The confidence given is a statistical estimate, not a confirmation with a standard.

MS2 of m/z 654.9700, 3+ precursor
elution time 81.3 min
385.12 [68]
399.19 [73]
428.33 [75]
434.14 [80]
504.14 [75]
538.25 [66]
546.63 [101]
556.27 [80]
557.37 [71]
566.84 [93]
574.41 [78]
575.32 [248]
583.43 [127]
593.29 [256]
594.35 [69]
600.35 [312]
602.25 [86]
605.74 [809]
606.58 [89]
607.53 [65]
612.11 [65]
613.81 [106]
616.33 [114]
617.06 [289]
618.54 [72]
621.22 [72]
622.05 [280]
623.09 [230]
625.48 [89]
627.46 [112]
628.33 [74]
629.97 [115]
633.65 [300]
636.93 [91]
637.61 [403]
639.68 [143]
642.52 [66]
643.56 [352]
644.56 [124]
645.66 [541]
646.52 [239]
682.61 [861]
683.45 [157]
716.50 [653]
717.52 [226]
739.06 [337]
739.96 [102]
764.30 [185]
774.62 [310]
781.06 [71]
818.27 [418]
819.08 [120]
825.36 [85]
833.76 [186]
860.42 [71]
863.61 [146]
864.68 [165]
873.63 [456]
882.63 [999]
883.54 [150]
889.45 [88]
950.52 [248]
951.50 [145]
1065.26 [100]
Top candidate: AQESALPS[Phospho]PIAFADGGHSK
P(correct): 90%
Competing matches: AQESALPSPIAFADGGHS[Phospho]K, 10%
Elemental formula: C82H128N23O31P; Calculated mass: 1961.8884 Da; Mass error: -0.1 ppm; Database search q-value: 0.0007; Neutral mass: 1961.888 Da; Order not shown by the fragments: A1-Q2, E3-S4, L6-I10, A11-G15, G16-K19
Labelled peaks, assuming the first:
385.12 [68] "?"
399.19 [73] "b4-NH3"
428.33 [75] "y4"
434.14 [80] "?"
504.14 [75] "?"
538.25 [66] "?"
546.63 [101] "?"
556.27 [80] "?"
557.37 [71] "?"
566.84 [93] "?"
574.41 [78] "?"
575.32 [248] "?"
583.43 [127] "?"
593.29 [256] "?"
594.35 [69] "?"
600.35 [312] "y6 or b6"
602.25 [86] "?"
605.74 [809] "?"
606.58 [89] "?"
607.53 [65] "?"
612.11 [65] "?"
613.81 [106] "?"
616.33 [114] "?"
617.06 [289] "?"
618.54 [72] "?"
621.22 [72] "?"
622.05 [280] "?"
623.09 [230] "?"
625.48 [89] "?"
627.46 [112] "?"
628.33 [74] "?"
629.97 [115] "?"
633.65 [300] "?"
636.93 [91] "?"
637.61 [403] "?"
639.68 [143] "?"
642.52 [66] "?"
643.56 [352] "?"
644.56 [124] "?"
645.66 [541] "?"
646.52 [239] "?"
682.61 [861] "y13++ or b13++"
683.45 [157] "?"
716.50 [653] "?"
717.52 [226] "?"
739.06 [337] "y14++"
739.96 [102] "?"
764.30 [185] "?"
774.62 [310] "y15++"
781.06 [71] "?"
818.27 [418] "y8 or y16++"
819.08 [120] "?"
825.36 [85] "?"
833.76 [186] "y17-H3PO4++"
860.42 [71] "?"
863.61 [146] "?"
864.68 [165] "?"
873.63 [456] "?"
882.63 [999] "y17++"
883.54 [150] "?"
889.45 [88] "y9"
950.52 [248] "?"
951.50 [145] "?"
1065.26 [100] "?"

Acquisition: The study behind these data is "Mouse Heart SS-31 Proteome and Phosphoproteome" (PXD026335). Species of origin: Mus musculus. Experimental condition: material: heart; extract: phosphopeptide enrichment (Fe-IMAC); method: LTQ Orbitrap Velos, CID ion trap MS/MS. Digestion of the proteins employed trypsin. The experiment used CID for fragmentation. Fragments were measured at unit resolution, so match them within 0.5 m/z.